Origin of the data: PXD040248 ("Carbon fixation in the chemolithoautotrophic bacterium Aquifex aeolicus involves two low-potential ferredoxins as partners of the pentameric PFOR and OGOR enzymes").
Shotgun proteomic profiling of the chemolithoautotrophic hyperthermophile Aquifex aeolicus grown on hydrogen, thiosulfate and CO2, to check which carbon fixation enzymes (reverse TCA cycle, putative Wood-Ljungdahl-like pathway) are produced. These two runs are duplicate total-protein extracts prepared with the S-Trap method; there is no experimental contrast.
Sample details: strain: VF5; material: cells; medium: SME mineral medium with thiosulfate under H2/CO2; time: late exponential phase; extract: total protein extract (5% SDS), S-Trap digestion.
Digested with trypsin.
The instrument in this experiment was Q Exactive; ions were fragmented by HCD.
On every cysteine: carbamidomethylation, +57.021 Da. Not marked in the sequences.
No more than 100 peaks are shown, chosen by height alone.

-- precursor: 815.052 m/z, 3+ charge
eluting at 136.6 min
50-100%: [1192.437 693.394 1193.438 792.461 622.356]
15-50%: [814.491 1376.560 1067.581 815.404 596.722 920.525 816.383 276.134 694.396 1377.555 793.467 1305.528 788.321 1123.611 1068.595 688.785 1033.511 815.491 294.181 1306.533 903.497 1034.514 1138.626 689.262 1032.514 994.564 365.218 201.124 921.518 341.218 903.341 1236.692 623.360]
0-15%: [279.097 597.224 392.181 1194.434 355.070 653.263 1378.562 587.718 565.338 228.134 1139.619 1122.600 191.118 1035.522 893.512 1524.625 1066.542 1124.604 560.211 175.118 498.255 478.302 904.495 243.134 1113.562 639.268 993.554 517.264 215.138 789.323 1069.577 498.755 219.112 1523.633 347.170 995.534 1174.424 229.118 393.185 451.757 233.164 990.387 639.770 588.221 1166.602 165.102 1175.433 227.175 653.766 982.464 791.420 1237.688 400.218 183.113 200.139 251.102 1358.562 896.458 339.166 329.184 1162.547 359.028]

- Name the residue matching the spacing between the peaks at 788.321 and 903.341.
  The two peaks differ by 115.020; this matches aspartate (D), residue mass 115.027.

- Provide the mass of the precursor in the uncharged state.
  In daltons, 2442.134, from (m/z − 1.00728) × 3.

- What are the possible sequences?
  DGSYHEVDSSDIAFQVAGSLAFK (99%)

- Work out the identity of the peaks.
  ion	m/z
y3++	183.113
AF-CO internal	191.118
QV-CO internal	200.139
SL internal	201.124
AF internal	219.112
QV internal	228.134
EV internal	229.118
SY internal	251.102
FQ internal	276.134
y2	294.181
AGSL internal	329.184
AFQ internal	347.170
y3	365.218
y9-H2O++	451.757
y4	478.302
b5	560.211
y5	565.338
b11-H2O++	587.718
b11-H2O++ isotope	588.221
b11++	596.722
b11++ isotope	597.224
y6	622.356
y6 isotope	623.360
b12++	653.263
b12++ isotope	653.766
b13++	688.785
y7	693.394
y7 isotope	694.396
b7	788.321
b7 isotope	789.323
y8	792.461
y8 isotope	793.467
b8	903.341
y9-NH3	903.497
y9-NH3 isotope	904.495
y9	920.525
b9	990.387
y10	1067.581
y11	1138.626
b11-H2O	1174.424
b11-H2O isotope	1175.433
b11	1192.437
b11 isotope	1193.438
b11 2nd isotope	1194.434
b12	1305.528
b12 isotope	1306.533
b13-H2O	1358.562
b13	1376.560
b13 isotope	1377.555
b13 2nd isotope	1378.562
b14	1523.633
b14 isotope	1524.625

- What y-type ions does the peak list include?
  y2, y3, y4, y5, y6, y7, y8, y9, y10 and y11.

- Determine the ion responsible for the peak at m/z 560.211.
  The ion at m/z 560.211 is b5, corresponding to the first 5 residues (DGSYH), charge 1+.